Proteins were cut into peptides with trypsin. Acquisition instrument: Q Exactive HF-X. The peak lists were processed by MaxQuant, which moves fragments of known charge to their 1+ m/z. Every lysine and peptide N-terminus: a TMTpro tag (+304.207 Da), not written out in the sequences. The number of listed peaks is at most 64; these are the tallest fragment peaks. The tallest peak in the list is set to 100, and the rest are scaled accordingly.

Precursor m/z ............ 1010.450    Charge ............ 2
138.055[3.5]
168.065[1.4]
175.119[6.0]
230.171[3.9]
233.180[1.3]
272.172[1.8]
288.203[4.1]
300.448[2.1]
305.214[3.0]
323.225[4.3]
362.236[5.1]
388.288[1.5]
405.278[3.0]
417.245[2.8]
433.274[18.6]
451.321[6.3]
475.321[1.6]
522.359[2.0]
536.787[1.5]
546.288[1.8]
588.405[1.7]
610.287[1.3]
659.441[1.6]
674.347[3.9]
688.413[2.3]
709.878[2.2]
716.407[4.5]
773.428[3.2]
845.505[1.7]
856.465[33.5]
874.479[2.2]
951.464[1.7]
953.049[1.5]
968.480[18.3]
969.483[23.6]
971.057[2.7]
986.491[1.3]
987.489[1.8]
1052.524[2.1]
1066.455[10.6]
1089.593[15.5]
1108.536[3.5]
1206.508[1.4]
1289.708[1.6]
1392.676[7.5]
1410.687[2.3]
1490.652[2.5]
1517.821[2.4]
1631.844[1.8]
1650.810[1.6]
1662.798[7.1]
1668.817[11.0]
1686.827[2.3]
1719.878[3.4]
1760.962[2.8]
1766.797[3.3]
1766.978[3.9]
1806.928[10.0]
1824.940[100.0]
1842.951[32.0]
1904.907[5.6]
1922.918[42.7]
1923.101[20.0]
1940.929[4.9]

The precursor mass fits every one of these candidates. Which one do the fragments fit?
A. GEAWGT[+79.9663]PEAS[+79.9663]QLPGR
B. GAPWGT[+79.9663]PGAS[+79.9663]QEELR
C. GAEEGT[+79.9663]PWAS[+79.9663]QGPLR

B

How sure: high
Fragment ions: y1 175.119, y2 288.203, intact tag 305.214, b1 362.236, a2 405.278, y3 417.245, b2 433.274, y4 546.288, y5 674.347, a4 688.413, b4 716.407, b5 773.428, b6-H3PO4 856.465, y9-H3PO4 968.480, y9 1066.455, y11-H3PO4 1206.508